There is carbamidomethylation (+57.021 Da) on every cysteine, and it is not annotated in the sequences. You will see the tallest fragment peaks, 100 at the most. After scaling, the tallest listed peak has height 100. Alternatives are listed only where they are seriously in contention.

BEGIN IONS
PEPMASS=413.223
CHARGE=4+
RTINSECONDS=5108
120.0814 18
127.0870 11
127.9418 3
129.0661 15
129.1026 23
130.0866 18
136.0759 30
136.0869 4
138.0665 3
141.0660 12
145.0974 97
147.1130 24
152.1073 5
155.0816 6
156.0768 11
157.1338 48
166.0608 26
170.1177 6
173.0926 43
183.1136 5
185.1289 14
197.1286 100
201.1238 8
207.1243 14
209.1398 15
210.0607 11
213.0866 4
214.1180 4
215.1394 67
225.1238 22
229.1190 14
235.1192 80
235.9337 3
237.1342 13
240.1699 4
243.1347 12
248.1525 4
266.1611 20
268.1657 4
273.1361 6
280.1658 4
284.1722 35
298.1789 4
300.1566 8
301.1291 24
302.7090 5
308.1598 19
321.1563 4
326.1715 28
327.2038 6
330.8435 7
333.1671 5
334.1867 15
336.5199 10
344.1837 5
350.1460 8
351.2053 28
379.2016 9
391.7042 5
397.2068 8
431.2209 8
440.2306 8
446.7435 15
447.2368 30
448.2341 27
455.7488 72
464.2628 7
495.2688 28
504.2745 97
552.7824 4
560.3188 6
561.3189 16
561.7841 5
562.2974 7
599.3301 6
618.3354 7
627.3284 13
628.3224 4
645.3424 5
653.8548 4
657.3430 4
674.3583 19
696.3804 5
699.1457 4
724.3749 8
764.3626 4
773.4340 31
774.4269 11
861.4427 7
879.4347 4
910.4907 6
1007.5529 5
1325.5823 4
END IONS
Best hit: ELTAIDPHVNIYHK - confident, 99%
Modified residues: none | Calculated mass: 1648.8573 Da | Backbone bonds with an ion: 12 of 13 | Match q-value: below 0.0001 | Protein match: Transthyretin-like family protein (ttr-18, Q17473) | Species: Caenorhabditis elegans | Neutral mass: 1648.863 Da | Order taken from the database: E1-L2
Peak assignments: 147.1130: y1 | 284.1722: y2 | 447.2368: y3 | 560.3188: y4 | 674.3583: y5 | 773.4340: y6 | 910.4907: y7 | 455.7488: y7²⁺ | 1007.5529: y8 | 504.2745: y8²⁺ | 336.5199: y8³⁺ | 561.7841: y9²⁺ | 618.3354: y10²⁺ | 653.8548: y11²⁺ | 243.1347: b2 | 344.1837: b3 | 129.1026: y1-H2O | 130.0866: y1-NH3 | 266.1611: y2-H2O | 657.3430: y5-NH3 | 552.7824: y9-H2O²⁺ | 645.3424: y11-NH3²⁺ | 225.1238: b2-H2O | 326.1715: b3-H2O | 397.2068: b4-H2O | 215.1394: a2 | 300.1566: AID internal | 327.2038: VNI internal | 334.1867: PHV internal | 350.1460: DPH internal | 448.2341: PHVN internal | 464.2628: HVNI internal | 561.3189: PHVNI internal | 724.3749: PHVNIY internal | 136.0759: Imm-Y

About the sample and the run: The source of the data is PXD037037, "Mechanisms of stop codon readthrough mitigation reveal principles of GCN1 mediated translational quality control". The study covers Caenorhabditis elegans and Homo sapiens. Digestion was done with trypsin. Spectra were recorded on Q Exactive HF using HCD fragmentation.